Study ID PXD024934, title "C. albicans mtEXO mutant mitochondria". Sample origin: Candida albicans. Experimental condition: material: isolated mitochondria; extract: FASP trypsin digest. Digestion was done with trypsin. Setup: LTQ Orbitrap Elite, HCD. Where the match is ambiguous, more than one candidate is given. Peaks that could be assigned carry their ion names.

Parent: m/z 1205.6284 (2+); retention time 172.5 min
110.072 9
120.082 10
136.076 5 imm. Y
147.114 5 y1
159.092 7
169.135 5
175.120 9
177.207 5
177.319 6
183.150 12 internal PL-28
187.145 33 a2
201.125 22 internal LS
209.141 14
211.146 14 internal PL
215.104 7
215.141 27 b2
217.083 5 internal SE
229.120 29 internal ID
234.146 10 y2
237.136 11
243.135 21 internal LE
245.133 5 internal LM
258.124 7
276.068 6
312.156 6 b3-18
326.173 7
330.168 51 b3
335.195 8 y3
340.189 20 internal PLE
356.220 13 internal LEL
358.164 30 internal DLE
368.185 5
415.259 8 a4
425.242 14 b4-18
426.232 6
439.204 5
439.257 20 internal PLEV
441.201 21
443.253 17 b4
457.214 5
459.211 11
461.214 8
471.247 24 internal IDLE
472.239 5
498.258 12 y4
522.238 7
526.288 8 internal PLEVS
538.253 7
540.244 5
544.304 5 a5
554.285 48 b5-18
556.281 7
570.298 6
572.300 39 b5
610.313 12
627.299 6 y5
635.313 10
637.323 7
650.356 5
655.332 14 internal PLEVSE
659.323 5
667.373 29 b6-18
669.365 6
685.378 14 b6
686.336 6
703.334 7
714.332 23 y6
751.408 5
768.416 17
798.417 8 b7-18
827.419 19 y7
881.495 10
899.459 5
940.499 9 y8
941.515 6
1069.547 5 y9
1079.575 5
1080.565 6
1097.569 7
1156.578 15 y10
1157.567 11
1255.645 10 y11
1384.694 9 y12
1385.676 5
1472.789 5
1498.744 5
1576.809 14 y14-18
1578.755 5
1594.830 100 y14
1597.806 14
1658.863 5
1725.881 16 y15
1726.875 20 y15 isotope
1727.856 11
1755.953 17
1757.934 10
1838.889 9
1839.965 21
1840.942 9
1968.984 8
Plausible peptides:
1. TIDLELMPLEVSEILSEYTSK, probability 0.99
Formula: C107H176N22O38S; Explained intensity: 64%; Backbone bonds with an ion: 18 of 20; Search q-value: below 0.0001; Organism: Candida albicans; Order not shown by the fragments: T1-I2, P8-L9